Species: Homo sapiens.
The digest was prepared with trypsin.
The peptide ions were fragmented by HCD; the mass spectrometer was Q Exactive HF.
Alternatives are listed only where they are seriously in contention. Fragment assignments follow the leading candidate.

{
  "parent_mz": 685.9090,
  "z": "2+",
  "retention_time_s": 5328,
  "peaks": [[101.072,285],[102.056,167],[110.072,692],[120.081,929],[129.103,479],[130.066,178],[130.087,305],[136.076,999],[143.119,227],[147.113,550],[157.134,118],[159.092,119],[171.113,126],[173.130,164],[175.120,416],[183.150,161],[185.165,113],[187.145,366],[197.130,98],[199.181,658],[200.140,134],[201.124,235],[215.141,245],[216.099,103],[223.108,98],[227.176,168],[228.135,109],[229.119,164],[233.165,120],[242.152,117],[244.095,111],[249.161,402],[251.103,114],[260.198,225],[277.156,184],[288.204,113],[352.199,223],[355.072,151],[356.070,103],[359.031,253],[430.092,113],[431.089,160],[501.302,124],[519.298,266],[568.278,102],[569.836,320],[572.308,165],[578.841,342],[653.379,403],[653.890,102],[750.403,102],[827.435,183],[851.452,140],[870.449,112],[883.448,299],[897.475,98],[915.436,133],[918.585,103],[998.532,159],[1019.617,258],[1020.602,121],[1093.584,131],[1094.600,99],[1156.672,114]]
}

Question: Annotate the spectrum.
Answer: 110.072 is imm(H), 120.081 is imm(F), 129.103 is y1-18, 130.087 is y1-17, 147.113 is y1, 187.145 is a2, 197.130 is b2-18, 215.141 is b2, 260.198 is y2, 352.199 is b3, 501.302 is y9-18^2, 568.278 is b5, 569.836 is y10-18^2, 578.841 is y10^2, 998.532 is b9, 1019.617 is y9, 1156.672 is y10

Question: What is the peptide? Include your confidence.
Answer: {"TLHTDILFGLIK": "high"}

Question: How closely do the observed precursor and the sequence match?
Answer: A theoretical m/z of 685.9057 puts the error at +4.7 ppm.

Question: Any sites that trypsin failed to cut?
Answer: It has none.

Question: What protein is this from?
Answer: Pre-mRNA-splicing factor ATP-dependent RNA helicase DHX16 (DHX16, O60231), residues 526 to 537.